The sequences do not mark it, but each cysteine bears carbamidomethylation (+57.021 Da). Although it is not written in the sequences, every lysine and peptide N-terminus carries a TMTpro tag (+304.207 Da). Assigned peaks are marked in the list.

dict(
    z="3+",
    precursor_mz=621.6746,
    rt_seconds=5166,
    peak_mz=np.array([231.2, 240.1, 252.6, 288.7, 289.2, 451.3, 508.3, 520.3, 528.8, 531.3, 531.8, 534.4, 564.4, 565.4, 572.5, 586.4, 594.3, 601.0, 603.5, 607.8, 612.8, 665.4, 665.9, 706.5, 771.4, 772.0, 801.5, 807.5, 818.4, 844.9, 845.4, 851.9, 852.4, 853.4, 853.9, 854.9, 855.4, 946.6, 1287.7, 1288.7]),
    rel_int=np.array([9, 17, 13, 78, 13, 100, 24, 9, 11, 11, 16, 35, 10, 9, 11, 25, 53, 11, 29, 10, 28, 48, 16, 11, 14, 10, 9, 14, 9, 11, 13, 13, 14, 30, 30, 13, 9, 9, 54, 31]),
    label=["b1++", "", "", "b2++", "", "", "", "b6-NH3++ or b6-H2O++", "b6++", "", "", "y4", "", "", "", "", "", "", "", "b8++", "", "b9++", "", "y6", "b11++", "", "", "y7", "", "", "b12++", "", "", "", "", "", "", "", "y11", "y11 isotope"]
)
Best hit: RDGYFLTGDLVFR
Probability correct: 99%
Modified residues: only the fixed ones
Calculated mass: 1862.0011 Da
Intensity explained: 38%
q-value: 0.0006
Source protein: Long-chain-fatty-acid--CoA ligase (KY5_6717, A0A291QJX0)
Location: 404-416
Order not shown by the fragments: G3-L6, L10-V11

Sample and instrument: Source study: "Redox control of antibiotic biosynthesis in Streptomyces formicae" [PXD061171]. The origin of the sample is Streptomyces formicae. Sample details: material: whole-cell biomass; medium: SFM agar; time: 5 days growth. Proteolytic enzyme: trypsin. Spectra were recorded on Orbitrap Eclipse using CID fragmentation. The fragment scans are low resolution (about ±0.5 m/z).